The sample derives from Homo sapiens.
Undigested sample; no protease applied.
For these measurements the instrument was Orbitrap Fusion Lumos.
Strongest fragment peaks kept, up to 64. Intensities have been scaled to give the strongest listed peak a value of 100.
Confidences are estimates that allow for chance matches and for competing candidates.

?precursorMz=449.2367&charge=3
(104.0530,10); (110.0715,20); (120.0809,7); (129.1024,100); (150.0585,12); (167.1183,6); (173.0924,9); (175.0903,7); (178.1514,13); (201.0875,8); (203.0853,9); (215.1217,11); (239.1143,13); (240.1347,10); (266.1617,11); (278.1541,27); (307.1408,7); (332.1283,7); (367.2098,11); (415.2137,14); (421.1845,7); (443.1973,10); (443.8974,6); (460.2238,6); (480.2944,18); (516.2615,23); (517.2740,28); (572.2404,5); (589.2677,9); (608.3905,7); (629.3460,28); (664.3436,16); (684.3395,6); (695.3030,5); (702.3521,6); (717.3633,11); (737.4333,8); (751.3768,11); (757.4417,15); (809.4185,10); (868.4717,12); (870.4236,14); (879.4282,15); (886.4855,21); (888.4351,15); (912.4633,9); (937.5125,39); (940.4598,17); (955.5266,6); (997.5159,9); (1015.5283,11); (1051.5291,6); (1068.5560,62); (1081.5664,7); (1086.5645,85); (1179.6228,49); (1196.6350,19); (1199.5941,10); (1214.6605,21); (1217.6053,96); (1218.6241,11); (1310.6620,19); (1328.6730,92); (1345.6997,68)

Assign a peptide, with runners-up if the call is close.
KMAEEKLTHKM (99%)

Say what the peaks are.
y(10) = 1217.6053 | y(9) = 1086.5645 | prec = 1345.6997 | b(9) = 1068.5560 | b(10)-NH3 = 1179.6228 | y(5) = 629.3460 | y(2) = 278.1541 | y(4) = 516.2615 | y(7) = 886.4855 | imm H = 110.0715 | int. KLTH = 480.2944 | y(6) = 757.4417 | y(3) = 415.2137 | int. TH = 239.1143 | y(1) = 150.0585 | y(7)-H2O = 868.4717 | int. HK = 266.1617 | int. THK = 367.2098 | b(6) = 717.3633 | y(8) = 1015.5283 | b(4)-NH3 = 443.1973 | imm M = 104.0530 | y(10)-H2O = 1199.5941 | int. AE-CO = 173.0924 | y(8)-H2O = 997.5159 | int. MA = 203.0853 | b(5) = 589.2677 | int. AE = 201.0875 | int. MAE = 332.1283 | int. MA-CO = 175.0903 | b(9)-NH3 = 1051.5291 | b(4) = 460.2238 | b(5)-NH3 = 572.2404

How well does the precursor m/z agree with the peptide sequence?
Expected m/z 449.2371; deviation -0.8 ppm.

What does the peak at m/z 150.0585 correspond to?
The ion at m/z 150.0585 is y(1), corresponding to the last residue (M), charge 1+.

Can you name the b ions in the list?
b4, b5, b6 and b9.